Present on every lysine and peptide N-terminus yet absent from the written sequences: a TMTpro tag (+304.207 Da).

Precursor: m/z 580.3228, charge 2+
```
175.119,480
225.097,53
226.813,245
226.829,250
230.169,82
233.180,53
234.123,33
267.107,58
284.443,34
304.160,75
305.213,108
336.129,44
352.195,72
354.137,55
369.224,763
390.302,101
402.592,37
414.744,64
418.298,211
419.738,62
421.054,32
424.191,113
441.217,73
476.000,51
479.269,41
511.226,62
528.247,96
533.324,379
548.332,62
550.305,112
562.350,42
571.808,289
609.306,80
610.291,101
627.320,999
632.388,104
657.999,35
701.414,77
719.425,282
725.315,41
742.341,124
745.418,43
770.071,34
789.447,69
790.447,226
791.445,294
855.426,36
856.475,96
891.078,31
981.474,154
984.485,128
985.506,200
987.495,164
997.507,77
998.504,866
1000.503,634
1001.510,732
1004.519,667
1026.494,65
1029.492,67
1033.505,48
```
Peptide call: LDVSHER, high, 99%
PTMs: only the fixed ones
Elemental formula: C43[13C]7H83N13[15N]2O16
Calculated monoisotopic mass: 1158.6318 Da
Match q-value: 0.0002
Protein: Putative serine/threonine protein phosphatase (Bd2641, Q6MJX5)
Protein positions: 515-521
Order not fixed by the main ion series: none
Identified fragments: {"y5": 627.320, "y1": 175.119, "b2": 533.324, "parent-NH3++": 571.808, "b4": 719.425, "b1": 418.298, "y6": 742.341, "y3-NH3": 424.191, "cleaved tag": 305.213, "b3": 632.388, "y5-NH3": 610.291, "a1": 390.302, "b5": 856.475, "y4": 528.247, "y5-H2O": 609.306, "b4-H2O": 701.414, "y2": 304.160, "y3": 441.217, "b5-H2O++": 419.738, "y4-NH3": 511.226, "int(SHE)": 354.137, "int(SHE-H2O)": 336.129, "y6-NH3": 725.315}

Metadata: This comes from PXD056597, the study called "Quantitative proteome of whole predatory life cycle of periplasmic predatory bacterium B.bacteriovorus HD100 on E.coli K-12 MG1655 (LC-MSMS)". The sample was prepared from Bdellovibrio bacteriovorus HD100. The sample: strain: HD100 and K-12 MG1655; material: cell pellet; genotype: wild type; medium: Ca/HEPES buffer. Enzyme: trypsin. Source instrument: Orbitrap Fusion Lumos.